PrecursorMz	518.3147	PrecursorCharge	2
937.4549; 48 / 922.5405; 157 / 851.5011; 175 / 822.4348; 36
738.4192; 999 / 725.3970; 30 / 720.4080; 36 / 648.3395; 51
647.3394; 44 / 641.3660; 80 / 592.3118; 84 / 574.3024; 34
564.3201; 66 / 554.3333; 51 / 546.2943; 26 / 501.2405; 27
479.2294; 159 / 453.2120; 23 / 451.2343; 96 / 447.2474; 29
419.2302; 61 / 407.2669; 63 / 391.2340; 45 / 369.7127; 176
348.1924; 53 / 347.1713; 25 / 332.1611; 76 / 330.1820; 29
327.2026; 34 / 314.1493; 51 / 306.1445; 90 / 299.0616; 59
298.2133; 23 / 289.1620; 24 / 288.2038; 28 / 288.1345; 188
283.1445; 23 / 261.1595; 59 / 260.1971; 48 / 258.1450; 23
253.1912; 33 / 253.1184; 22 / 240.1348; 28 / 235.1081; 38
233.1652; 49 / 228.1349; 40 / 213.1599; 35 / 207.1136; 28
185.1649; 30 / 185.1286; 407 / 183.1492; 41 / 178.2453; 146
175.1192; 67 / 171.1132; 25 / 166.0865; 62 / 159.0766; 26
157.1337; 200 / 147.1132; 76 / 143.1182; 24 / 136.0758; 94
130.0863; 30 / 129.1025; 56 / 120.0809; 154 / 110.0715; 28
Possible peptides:
1. IAIPSFFLK (prob. 0.99)
Chemical formula: C53H82N10O11
Bonds covered: 8 of 8
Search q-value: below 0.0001
Order not shown by the fragments: none
Fragment assignments:
  120.0809 Imm-F
  129.1025 y1-H2O
  130.0863 y1-NH3
  147.1132 y1
  157.1337 a2
  185.1286 b2
  207.1136 int(SF-CO)
  233.1652 int(FL-CO)
  235.1081 int(SF)
  260.1971 y2
  261.1595 int(FL)
  298.2133 b3
  314.1493 int(PSF-H2O)
  332.1611 int(PSF)
  369.7127 y6++
  407.2669 y3
  479.2294 int(PSFF)
  554.3333 y4
  592.3118 int(PSFFL)
  641.3660 y5
  720.4080 y6-H2O
  738.4192 y6
  851.5011 y7
  922.5405 y8

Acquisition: Sample organism: Moorella thermoacetica ATCC 39073. Sample details: strain: ATCC 39073. Protein cleavage by trypsin. MS/MS on Orbitrap Fusion Lumos, fragmentation by HCD.